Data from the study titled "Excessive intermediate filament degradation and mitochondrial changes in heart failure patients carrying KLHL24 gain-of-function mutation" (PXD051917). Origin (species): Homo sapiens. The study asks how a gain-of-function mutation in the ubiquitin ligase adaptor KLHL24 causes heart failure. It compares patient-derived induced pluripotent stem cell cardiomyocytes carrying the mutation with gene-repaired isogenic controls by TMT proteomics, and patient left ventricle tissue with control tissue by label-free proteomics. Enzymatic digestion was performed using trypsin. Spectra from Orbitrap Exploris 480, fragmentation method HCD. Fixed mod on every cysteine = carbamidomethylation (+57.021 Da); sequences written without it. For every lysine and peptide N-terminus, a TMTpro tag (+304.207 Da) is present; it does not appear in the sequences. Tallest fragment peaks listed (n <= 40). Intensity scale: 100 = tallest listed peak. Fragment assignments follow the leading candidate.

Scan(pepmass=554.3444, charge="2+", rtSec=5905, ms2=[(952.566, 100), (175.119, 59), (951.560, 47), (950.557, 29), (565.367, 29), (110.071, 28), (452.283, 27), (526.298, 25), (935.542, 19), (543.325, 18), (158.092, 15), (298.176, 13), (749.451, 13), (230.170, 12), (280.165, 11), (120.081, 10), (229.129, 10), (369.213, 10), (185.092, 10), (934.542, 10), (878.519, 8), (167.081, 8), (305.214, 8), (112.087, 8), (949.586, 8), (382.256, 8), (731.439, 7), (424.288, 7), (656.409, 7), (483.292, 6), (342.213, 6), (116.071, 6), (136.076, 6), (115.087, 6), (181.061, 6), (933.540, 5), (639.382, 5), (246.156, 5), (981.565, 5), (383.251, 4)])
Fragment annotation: 175.119 -> y1, 246.156 -> y2, 543.325 -> y5, 656.409 -> y6, 452.283 -> b1, 565.367 -> b2, 749.451 -> b4, 158.092 -> y1-NH3, 229.129 -> y2-NH3, 342.213 -> y3-NH3, 526.298 -> y5-NH3, 639.382 -> y6-NH3, 731.439 -> b4-H2O, 424.288 -> a1, 280.165 -> internal LPS-H2O, 298.176 -> internal LPS, 369.213 -> internal PSLA, 112.087 -> Imm-R-NH3, 120.081 -> Imm-F, 305.214 -> intact tag
Proposed peptides:
- FLPSLAR (confidence 99%)
Theoretical neutral mass: 1106.6773 Da
Share of listed intensity explained: 47%
Cleavages seen: 5 of 6
Precursor neutral mass: 1106.674 Da